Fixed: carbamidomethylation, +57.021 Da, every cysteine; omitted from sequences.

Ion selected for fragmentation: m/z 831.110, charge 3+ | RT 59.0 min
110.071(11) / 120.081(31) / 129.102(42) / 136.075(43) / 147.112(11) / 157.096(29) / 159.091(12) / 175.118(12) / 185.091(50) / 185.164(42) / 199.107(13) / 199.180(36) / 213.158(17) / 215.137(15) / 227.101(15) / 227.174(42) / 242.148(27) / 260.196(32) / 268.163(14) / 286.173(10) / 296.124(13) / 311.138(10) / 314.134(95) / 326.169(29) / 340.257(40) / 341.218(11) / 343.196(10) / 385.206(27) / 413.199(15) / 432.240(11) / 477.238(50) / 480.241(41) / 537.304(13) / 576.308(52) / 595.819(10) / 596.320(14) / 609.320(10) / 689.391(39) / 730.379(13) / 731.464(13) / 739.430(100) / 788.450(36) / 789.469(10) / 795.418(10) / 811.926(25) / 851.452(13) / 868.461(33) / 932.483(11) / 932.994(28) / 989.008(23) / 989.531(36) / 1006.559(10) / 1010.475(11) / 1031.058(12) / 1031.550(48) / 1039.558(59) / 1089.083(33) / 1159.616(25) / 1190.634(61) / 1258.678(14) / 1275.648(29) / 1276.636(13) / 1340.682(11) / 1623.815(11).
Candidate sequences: {"SPEVTLQLYNSVKYEPPLGDIK with an M+1 precursor": "probable"}
Modifications: none | Intensity explained: 55% | Source protein: Interleukin-12 receptor subunit beta-1 (IL12RB1, P42701) | Protein positions: 126-147 | Organism: Homo sapiens | Precursor neutral mass: 2490.308 Da (M+1 peak) | Residues whose order the peaks leave open: S1-P2, T5-L6, Q7-L8, N10-S11, P16-L18, G19-D20
Explained peaks:
y1-H2O: 129.102
imm Y: 136.075
y1: 147.112
a2: 157.096
b2: 185.091
internal PE-CO: 199.107
internal TL: 215.137
internal PE: 227.101
internal LQ: 242.148
y2: 260.196
internal PLG: 268.163
b3-H2O: 296.124
b3: 314.134
internal PEV: 326.169
internal TLQ: 343.196
a4: 385.206
b4: 413.199
y4: 432.240
internal PPLGD: 480.241
b6-H2O: 609.320
b13^2: 730.379
y7: 739.430
b14^2: 811.926
b8-NH3: 851.452
b8: 868.461
y16^2: 932.483
y18-NH3^2: 1031.058
b9: 1031.550
y18^2: 1039.558
y19^2: 1089.083
y10: 1159.616
y11: 1258.678

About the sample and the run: The analysed material came from Homo sapiens. Protease for the digest: trypsin. Spectra were acquired by HCD fragmentation.